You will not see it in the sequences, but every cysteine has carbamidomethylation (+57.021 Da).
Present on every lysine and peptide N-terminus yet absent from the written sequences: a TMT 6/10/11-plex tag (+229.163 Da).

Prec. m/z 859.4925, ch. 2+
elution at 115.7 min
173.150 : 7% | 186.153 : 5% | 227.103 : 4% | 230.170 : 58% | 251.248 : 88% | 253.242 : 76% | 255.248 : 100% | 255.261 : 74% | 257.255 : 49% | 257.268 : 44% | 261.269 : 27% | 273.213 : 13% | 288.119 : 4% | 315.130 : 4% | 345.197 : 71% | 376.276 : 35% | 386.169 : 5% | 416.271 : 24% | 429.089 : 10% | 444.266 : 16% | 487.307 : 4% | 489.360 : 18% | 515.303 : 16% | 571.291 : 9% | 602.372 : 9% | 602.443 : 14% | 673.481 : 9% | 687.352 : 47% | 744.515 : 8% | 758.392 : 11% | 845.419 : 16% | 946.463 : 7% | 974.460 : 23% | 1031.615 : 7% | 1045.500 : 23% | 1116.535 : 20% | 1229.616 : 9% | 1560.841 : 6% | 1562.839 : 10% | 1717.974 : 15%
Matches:
* DVAGDASEAALLK | 99%
Modified residues: only the fixed ones; Chemical formula: C69[13C]8H130N16[15N]2O25; Intensity explained: 45%; Cleavages seen: 11 of 12; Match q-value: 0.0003
Peak identities:
173.150 : 7% none | 186.153 : 5% none | 227.103 : 4% none | 230.170 : 58% whole tag | 251.248 : 88% none | 253.242 : 76% none | 255.248 : 100% none | 255.261 : 74% none | 257.255 : 49% none | 257.268 : 44% none | 261.269 : 27% none | 273.213 : 13% none | 288.119 : 4% int ASE | 315.130 : 4% int AGDA | 345.197 : 71% b1 | 376.276 : 35% y1 | 386.169 : 5% none | 416.271 : 24% a2 | 429.089 : 10% none | 444.266 : 16% b2 | 487.307 : 4% a3 | 489.360 : 18% y2 | 515.303 : 16% b3 | 571.291 : 9% none | 602.372 : 9% none | 602.443 : 14% y3 | 673.481 : 9% y4 | 687.352 : 47% b5 | 744.515 : 8% y5 | 758.392 : 11% b6 | 845.419 : 16% b7 | 946.463 : 7% a8 | 974.460 : 23% b8 | 1031.615 : 7% none | 1045.500 : 23% b9 | 1116.535 : 20% b10 | 1229.616 : 9% b11 | 1560.841 : 6% none | 1562.839 : 10% none | 1717.974 : 15% p

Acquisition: The biological material was derived from Cyprinodon variegatus. Digest: trypsin. Data acquired on LTQ Orbitrap Elite.